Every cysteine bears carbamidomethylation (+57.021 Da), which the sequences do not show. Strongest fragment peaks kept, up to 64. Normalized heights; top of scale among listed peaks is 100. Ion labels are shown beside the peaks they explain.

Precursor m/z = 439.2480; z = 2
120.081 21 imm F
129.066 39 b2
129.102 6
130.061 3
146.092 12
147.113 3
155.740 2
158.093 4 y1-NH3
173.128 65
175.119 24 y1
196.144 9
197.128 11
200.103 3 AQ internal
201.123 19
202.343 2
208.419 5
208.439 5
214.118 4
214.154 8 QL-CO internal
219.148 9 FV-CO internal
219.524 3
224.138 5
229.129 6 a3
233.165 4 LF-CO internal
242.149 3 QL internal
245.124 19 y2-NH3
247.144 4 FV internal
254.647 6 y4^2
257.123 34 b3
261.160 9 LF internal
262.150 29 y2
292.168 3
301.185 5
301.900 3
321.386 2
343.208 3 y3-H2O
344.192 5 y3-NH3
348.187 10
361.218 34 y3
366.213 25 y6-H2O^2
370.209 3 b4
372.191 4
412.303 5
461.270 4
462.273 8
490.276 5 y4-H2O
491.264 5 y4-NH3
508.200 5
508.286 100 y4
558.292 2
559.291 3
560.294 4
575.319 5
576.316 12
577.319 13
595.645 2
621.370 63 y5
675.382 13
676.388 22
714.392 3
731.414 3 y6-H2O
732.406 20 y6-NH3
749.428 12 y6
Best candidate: GAQLFVSR
Estimated confidence: 99%
Modified residues: none; Precursor error: -0.3 ppm; Stretches of unproven order: G1-A2

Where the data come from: The digest was prepared with trypsin. Spectra were recorded on Q Exactive using HCD fragmentation.